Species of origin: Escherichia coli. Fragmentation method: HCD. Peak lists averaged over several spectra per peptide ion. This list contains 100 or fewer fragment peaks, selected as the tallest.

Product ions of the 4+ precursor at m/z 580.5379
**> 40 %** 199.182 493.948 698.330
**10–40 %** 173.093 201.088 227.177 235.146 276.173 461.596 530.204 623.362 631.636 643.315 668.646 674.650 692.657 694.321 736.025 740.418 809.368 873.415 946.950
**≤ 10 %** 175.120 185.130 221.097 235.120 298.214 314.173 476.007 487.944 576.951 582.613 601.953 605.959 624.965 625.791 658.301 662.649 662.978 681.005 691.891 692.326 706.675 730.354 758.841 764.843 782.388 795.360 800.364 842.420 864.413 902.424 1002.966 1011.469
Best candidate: LLAEFKTEHAQQQHKHDGMA - 99%
Formula: C100H155N31O31S
Share of listed intensity explained: 57%
Protein: tRNA (guanine-N(1)-)-methyltransferase (trmD, P0A873)
Location: 236-255
Peak annotations: 221.097 y2, 530.204 y5, 658.301 y6, 795.360 y7, 625.791 y11^2, 694.321 y12^2, 758.841 y13^2, 809.368 y14^2, 873.415 y15^2, 582.613 y15^3, 946.950 y16^2, 631.636 y16^3, 1011.469 y17^2, 674.650 y17^3, 698.330 y18^3, 736.025 y19^3, 227.177 b2, 298.214 b3, 800.364 y14-18^2, 864.413 y15-18^2, 1002.966 y17-17^2, 199.182 a2, 173.093 int AE-28, 185.130 int LA, 201.088 int AE, 276.173 int FK, 314.173 int LAE